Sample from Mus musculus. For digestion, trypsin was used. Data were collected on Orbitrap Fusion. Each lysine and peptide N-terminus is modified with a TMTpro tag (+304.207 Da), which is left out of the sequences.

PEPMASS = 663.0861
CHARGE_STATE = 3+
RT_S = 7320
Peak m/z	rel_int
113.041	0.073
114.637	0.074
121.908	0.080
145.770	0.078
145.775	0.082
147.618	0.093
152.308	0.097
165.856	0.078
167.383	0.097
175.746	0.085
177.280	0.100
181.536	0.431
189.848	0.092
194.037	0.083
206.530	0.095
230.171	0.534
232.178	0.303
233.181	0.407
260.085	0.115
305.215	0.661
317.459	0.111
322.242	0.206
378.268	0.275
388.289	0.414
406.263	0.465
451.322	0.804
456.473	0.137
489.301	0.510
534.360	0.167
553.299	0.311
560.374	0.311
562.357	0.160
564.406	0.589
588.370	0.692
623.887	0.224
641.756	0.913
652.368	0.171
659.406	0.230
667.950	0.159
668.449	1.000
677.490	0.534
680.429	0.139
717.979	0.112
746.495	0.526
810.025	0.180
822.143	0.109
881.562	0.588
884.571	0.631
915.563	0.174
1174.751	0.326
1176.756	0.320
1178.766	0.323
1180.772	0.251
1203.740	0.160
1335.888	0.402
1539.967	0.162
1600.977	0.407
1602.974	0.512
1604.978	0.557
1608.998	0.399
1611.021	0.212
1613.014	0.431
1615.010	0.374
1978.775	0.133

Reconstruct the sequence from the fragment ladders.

The precursor's neutral mass is 1986.236 Da, given m/z 663.0861 and charge 3+.

y ladder as read from the C-terminus, with water plus a proton (19.018) as the base:
y1 451.322: +432.304 = K(+304.21)
y2 564.406: +113.084 = L/I
y3 677.490: +113.084 = L/I
y(n) 1335.888: +658.398 = a gap that this step does not resolve
What remains between the final y ion and the whole peptide (MH+)? 651.36 = a gap that this step does not resolve

b ions read from the N-terminal end; the starting point is a proton (1.007):
b1 406.263: +405.256 = T with the terminal +304.21
b2 553.299: +147.036 = M(+15.99)
b3 652.368: +99.069 = V

Reading, N- to C-terminus: TM(ox)V{658.398}LLK (unresolved stretches are given as masses). Each L may be isoleucine.

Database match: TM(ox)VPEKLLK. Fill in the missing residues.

The gap of 658.398 is PEK(tmtpro), calculated 658.397.
The peptide's calculated mass is 1986.237 Da.

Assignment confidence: 99%
Labelled peaks: y6++ (668.449), prec-CH4SO+++ (641.756), y1 (451.322), b3-CH4SO (588.370), tag ion (305.215), y2 (564.406), y3 (677.490), b2-CH4SO (489.301), b1 (406.263), y6 (1335.888), b2 (553.299), a1 (378.268), PEK internal (659.406), b3 (652.368), y7++ (717.979)